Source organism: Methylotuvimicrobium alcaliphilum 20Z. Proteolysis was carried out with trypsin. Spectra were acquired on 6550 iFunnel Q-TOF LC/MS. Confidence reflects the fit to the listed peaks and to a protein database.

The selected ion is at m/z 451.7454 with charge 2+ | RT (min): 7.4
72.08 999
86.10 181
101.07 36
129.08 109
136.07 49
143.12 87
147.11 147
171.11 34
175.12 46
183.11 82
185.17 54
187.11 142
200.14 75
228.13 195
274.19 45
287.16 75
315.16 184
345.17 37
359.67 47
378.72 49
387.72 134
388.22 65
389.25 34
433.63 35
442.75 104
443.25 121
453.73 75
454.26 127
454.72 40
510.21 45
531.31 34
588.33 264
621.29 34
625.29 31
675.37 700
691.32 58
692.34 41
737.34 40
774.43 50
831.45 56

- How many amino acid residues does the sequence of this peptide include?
  The peptide is 10 residues long.

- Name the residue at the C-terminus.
  Lysine, symbol K.

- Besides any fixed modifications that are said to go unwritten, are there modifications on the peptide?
  The answer is no.

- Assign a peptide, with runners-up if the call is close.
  {"AGVSGGIVDK": "high"}

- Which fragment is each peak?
  72.08 Imm-V, 86.10 Imm-L/I, 101.07 a2, 143.12 internal-GI-CO, 171.11 internal-GI, 187.11 internal-VS, 200.14 a3, 228.13 b3, 378.72 y8-H2O^2, 387.72 y8^2, 442.75 precursor-H2O^2, 531.31 y5, 588.33 y6, 675.37 y7, 774.43 y8, 831.45 y9

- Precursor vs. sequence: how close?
  Calculated m/z: 451.7507; error: -11.8 ppm.

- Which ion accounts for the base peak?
  Assignment for m/z 72.08: Imm-V, i.e. the immonium ion of valine.